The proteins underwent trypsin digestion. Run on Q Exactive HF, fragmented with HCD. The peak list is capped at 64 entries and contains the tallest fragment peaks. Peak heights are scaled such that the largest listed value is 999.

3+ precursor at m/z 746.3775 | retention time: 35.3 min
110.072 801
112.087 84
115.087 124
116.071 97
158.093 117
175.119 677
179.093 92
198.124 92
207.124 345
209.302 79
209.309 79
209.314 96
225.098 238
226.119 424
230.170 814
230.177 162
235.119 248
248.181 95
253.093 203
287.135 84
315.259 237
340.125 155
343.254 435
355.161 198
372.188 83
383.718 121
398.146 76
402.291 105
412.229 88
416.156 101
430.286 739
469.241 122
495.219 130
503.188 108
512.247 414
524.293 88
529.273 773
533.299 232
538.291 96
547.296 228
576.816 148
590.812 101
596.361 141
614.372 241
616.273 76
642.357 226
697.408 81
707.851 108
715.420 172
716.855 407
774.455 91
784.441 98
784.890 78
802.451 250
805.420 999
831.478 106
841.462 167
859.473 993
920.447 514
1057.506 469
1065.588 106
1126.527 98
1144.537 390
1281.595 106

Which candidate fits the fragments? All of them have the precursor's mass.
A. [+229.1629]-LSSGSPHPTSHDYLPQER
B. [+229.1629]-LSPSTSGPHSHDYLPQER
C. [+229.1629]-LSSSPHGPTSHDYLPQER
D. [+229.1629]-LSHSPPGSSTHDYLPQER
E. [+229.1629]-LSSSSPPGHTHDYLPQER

B
Totals of matched b and y ions: 12 for A, 17 for B, 12 for C, 10 for D and 10 for E.

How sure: 99%
Peak assignments: y1+ (175.119); y4+ (529.273); y5+ (642.357); y6+ (805.420); y7+ (920.447); y8+ (1057.506); y9+ (1144.537); y10+ (1281.595); b1+ (343.254); b2+ (430.286); b4+ (614.372); b5+ (715.420); b6+ (802.451); b7+ (859.473); b9++ (547.296); b10++ (590.812); b12++ (716.855); y1-NH3+ (158.093); y2-NH3+ (287.135); y4-NH3+ (512.247); y9-H2O+ (1126.527); b4-H2O+ (596.361); b5-H2O+ (697.408); b6-H2O+ (784.441); b7-H2O+ (841.462); b9-H2O++ (538.291); b12-H2O++ (707.851); a1+ (315.259); a2+ (402.291); a6+ (774.455); a7+ (831.478); int PQ-CO (198.124); int PH-CO (207.124); int HS (225.098); int PQ (226.119); int PH (235.119); int HD (253.093); int SHD (340.125); int PQE (355.161); int HDY (416.156); int SHDY (503.188); imm H (110.072); imm R-NH3 (112.087); cleaved tag (230.170)